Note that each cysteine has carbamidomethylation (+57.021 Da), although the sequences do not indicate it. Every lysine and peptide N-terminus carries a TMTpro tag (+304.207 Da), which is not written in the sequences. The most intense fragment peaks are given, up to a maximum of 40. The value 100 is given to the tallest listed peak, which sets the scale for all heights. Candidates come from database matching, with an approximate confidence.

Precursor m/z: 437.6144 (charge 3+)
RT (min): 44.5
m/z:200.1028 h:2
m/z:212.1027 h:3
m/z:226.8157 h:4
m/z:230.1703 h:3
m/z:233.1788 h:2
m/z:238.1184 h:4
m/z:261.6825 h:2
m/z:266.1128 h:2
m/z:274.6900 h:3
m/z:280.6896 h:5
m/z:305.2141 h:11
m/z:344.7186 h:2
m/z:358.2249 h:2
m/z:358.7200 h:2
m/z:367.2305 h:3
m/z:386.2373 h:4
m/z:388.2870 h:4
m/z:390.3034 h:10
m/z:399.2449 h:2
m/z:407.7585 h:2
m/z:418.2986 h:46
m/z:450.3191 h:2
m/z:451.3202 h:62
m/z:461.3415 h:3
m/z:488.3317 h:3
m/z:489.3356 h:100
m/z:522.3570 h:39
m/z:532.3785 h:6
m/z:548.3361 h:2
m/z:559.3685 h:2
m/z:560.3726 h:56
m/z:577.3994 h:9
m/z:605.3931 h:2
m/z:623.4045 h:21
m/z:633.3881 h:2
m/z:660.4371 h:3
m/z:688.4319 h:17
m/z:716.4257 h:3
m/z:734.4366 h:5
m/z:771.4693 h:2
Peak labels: 489.3356: b2, 451.3202: y1, 560.3726: b3, 418.2986: b1, 522.3570: y2, 623.4045: y3, 688.4319: b4, 305.2141: whole tag, 390.3034: a1, 532.3785: a3, 734.4366: y4-NH3, 660.4371: a4, 367.2305: y4-H2O²⁺, 461.3415: a2, 200.1028: int. AQ, 771.4693: b5-H2O, 261.6825: y2²⁺, 605.3931: y3-H2O
Suggested sequence: IAAQTAK
Chance of being right: 0.99
Other contenders: none in contention
Mass error: -0.1 ppm
Share of listed intensity explained: 86%
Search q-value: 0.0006
Source protein: Transcription termination/antitermination protein NusA (nusA, Q6MMS7)
Protein's organism: Bdellovibrio bacteriovorus

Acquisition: The sample under study is from Bdellovibrio bacteriovorus HD100. Sample details: strain: HD100 and K-12 MG1655; material: cell pellet; genotype: wild type; medium: Ca/HEPES buffer. Digestion enzyme: trypsin. Instrument | Orbitrap Fusion Lumos.